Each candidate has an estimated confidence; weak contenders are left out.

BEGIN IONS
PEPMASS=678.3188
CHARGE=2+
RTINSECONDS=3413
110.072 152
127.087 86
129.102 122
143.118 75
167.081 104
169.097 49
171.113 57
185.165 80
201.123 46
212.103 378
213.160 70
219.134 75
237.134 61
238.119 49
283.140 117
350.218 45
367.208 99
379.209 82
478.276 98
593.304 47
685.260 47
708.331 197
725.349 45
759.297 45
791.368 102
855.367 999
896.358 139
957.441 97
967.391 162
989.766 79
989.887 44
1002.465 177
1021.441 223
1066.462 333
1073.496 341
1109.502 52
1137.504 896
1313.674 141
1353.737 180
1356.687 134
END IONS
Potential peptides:
* AVAHVDDM[Oxidation]PNALS (confidence 0.99)
Modifications: oxidation on M8
Calculated mass: 1354.6187 Da
Error: +3.2 ppm
Share of listed intensity explained: 68%
Backbone bonds with an ion: 8 of 12
Protein match: Hemoglobin subunit alpha (HBA1, P69905)
Species: Homo sapiens
Residues whose order the peaks leave open: A1-V2, A3-H4, P9-N10, L12-S13
Peaks accounted for: 110.07 is immonium H; 143.12 is a2; 171.11 is b2; 201.12 is y2-H2O; 212.10 is internal PN; 219.13 is y2; 237.13 is internal HV; 283.14 is internal PNA; 379.21 is b4; 478.28 is b5; 593.30 is b6; 708.33 is b7; 791.37 is b8-CH4SO; 855.37 is b8; 1002.47 is b10-CH4SO; 1066.46 is b10; 1073.50 is b11-CH4SO; 1109.50 is a11; 1137.50 is b11

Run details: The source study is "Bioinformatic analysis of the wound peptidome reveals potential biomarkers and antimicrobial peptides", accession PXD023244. The analysed material came from Homo sapiens. The study characterizes the low molecular weight peptidome of human wound fluids (sterile acute drainage fluid after mastectomy, and dressing fluid from non-infected and infected facial skin graft wounds) to find biomarkers and antimicrobial peptides. Sample conditions: material: wound fluid; method: Q Exactive HF-X, label free, data-dependent acquisition. Protease digestion: not performed.